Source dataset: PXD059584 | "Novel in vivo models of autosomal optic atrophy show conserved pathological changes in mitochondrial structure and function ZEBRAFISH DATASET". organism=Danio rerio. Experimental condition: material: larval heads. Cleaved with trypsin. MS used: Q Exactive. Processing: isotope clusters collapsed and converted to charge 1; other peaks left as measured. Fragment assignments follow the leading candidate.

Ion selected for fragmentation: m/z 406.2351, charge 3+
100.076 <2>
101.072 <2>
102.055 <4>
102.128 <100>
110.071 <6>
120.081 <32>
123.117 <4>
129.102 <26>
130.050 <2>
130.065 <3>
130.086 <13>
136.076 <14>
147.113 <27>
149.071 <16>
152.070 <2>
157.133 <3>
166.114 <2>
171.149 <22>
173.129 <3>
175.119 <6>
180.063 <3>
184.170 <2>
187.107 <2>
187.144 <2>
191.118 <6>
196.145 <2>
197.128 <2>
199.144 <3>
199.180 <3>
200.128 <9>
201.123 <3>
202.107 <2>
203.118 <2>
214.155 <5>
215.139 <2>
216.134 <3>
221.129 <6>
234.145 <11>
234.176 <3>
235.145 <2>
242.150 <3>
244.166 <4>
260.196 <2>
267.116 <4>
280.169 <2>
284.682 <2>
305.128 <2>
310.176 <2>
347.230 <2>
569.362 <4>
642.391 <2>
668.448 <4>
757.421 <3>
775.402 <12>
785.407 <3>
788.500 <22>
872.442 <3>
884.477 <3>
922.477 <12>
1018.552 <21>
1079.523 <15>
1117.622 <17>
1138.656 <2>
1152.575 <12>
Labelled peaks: 147.113 y1, 129.102 y1-H2O, 788.500 y7, 171.149 a2, 1018.552 y9, 1117.622 y10, 130.086 y1-NH3, 234.145 y2, 216.134 y2-H2O, 199.144 b2, 235.145 y2 iso1, 347.230 y3
Call: VVDDLRATLSK - 0.85 or VVEDLRSALSK - 0.15
PTMs: none; Cleavages seen: 6 of 10; Organism: Danio rerio; Measured neutral mass: 1215.683 Da; Residues the ladder does not order: L5-T8